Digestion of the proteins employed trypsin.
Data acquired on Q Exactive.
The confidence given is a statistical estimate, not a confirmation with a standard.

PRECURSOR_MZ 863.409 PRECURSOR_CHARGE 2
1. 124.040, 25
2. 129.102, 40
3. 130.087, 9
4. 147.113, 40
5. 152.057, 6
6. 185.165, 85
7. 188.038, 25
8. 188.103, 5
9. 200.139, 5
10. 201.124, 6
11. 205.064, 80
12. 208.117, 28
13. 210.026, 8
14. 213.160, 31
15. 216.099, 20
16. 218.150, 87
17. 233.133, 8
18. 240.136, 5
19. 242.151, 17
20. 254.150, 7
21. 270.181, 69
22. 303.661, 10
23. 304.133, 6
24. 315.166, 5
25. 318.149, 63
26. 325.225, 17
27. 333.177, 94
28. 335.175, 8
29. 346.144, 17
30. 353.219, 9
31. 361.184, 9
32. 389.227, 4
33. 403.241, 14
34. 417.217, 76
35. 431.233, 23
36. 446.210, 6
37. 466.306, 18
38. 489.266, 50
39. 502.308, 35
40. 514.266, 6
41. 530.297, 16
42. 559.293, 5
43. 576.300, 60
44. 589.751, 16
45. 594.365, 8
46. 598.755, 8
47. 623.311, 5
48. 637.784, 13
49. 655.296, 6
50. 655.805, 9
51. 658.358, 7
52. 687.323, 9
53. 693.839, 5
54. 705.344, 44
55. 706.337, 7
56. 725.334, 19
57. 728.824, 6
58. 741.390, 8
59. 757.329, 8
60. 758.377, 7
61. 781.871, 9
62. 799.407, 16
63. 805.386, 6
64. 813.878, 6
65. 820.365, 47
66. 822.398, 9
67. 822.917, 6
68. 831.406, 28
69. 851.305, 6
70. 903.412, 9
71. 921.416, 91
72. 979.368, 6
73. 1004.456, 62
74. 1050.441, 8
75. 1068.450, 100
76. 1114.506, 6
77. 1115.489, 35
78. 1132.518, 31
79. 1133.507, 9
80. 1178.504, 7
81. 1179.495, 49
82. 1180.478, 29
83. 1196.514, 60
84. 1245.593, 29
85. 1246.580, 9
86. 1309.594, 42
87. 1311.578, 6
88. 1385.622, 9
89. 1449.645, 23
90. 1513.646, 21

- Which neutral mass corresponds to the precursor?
  Taking the proton mass 1.00728 off the m/z and then multiplying by 2 gives 1724.803 Da.

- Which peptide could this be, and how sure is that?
  VLGM(+15.99)LQM(+15.99)TDESGVDAK (near certain)

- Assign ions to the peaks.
  129.102 y(1)-H2O
130.087 y(1)-NH3
147.113 y(1)
185.165 a(2)
200.139 y(2)-H2O
201.124 y(2)-NH3
205.064 int GM(+15.99)
213.160 b(2)
218.150 y(2)
242.151 int LQ
270.181 b(3)
315.166 y(3)-H2O
318.149 int LGM(+15.99)
333.177 y(3)
353.219 b(4)-CH4SO
417.217 b(4)
431.233 int LGM(+15.99)L
446.210 int GM(+15.99)LQ
466.306 b(5)-CH4SO
489.266 y(5)
502.308 a(5)
530.297 b(5)
576.300 y(6)
589.751 y(11)-H2O^2+
594.365 b(6)-CH4SO
598.755 y(11)^2+
655.296 y(12)^2+
658.358 b(6)
687.323 y(7)-H2O
705.344 y(7)
725.334 y(14)-CH4SO^2+
728.824 y(13)^2+
757.329 y(14)^2+
781.871 y(15)-CH4SO^2+
805.386 b(7)
813.878 y(15)^2+
820.365 y(8)
831.406 precursor-CH4SO^2+
903.412 y(9)-H2O
921.416 y(9)
1004.456 y(10)-CH4SO
1050.441 y(10)-H2O
1068.450 y(10)
1132.518 y(11)-CH4SO
1178.504 y(11)-H2O
1179.495 y(11)-NH3
1196.514 y(11)
1245.593 y(12)-CH4SO
1309.594 y(12)
1449.645 y(14)-CH4SO
1513.646 y(14)

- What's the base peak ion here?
  m/z 1068.450 is due to y(10), that is, the last 10 residues (MTDESGVDAK), charge 1+.